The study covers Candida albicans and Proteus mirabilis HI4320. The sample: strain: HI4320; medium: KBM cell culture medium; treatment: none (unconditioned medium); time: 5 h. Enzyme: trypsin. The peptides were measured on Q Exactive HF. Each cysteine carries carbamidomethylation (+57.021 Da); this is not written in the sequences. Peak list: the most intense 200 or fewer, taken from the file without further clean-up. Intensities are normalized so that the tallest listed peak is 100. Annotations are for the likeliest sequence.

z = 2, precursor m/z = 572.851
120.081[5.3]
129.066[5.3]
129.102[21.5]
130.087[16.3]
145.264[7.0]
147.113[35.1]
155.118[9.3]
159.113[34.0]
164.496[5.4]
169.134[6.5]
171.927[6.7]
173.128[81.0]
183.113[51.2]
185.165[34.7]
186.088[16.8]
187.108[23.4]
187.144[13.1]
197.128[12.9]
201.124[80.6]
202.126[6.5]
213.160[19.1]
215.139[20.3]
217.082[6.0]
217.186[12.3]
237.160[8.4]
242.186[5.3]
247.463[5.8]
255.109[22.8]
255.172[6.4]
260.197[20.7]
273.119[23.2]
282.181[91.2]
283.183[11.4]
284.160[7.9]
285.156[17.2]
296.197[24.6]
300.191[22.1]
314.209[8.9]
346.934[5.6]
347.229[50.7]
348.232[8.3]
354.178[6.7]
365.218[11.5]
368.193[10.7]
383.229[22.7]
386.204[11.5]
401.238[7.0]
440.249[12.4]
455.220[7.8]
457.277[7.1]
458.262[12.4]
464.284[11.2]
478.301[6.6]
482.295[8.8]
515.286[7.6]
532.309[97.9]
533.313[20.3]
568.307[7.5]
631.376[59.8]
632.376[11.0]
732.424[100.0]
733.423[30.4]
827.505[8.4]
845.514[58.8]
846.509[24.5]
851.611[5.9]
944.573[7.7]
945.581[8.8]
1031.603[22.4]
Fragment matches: [(147.113, "y1 +K"), (732.424, "y6"), (845.514, "y7 +L"), (944.573, "y8 +V"), (1031.603, "y9 +S"), (201.124, "b2 +LS"), (300.191, "b3 +V"), (129.102, "y1-H2O"), (130.087, "y1-NH3"), (827.505, "y7-H2O"), (464.284, "y8-NH3++"), (183.113, "b2-H2O"), (282.181, "b3-H2O"), (173.128, "a2"), (159.113, "internal SV-CO"), (185.165, "internal VL-CO"), (187.108, "internal SV"), (213.160, "internal VL"), (242.186, "internal LK"), (202.126, "b2 13C"), (283.183, "b3-H2O 13C"), (733.423, "y6 13C"), (945.581, "y8 13C")]
ID: LSVLKIENTK
Certainty: firm, 99%
Calculated mass: 1143.6863 Da; Explained intensity: 53%; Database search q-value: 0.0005; Protein match: Uncharacterized protein (CAALFM_CR08110WA, A0A1D8PTP0)